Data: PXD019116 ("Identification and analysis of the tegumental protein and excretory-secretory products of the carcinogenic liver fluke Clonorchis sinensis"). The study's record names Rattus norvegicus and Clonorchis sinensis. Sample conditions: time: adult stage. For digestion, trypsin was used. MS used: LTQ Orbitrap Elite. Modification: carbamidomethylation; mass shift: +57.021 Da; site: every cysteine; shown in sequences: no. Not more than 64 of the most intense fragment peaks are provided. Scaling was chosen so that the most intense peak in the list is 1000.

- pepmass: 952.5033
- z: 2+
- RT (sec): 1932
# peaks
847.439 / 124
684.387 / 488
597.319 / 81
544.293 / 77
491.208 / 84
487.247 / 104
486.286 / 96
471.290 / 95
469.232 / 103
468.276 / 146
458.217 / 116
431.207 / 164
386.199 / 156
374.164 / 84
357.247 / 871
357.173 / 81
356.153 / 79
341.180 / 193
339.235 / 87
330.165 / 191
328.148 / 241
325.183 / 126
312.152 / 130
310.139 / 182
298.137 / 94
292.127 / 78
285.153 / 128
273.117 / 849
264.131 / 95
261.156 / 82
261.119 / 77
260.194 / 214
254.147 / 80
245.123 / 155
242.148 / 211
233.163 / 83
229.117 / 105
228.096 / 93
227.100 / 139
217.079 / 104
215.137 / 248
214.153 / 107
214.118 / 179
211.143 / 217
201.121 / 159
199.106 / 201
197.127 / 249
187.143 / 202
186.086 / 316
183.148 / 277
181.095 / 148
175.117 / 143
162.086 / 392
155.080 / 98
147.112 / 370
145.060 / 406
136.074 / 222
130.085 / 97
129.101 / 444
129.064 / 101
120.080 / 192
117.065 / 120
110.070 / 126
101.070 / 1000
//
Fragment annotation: 101.07 Imm-Q | 357.25 y3 | 273.12 b3 | 684.39 y6 | 129.10 y1-H2O | 145.06 b2 | 147.11 y1 | 328.15 int. PTE | 136.07 Imm-Y | 260.19 y2 | 330.17 int. LTD | 310.14 int. PTE-H2O | 431.21 int. TLTD | 386.20 b4 | 245.12 a3 | 468.28 y4-H2O | 312.15 int. LTD-H2O | 117.07 a2 | 487.25 b5 | 469.23 b5-H2O | 130.09 y1-NH3 | 486.29 y4 | 339.24 y3-H2O | 491.21 int. YPTE | 357.17 int. DIQ
Matches:
1. SGQLTLTDIQYPTEPLK	0.99
Modifications: none
Chemical formula: C85H138N20O29
Intensity explained: 55%
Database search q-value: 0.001
Peptide ends: one end was not made by the enzyme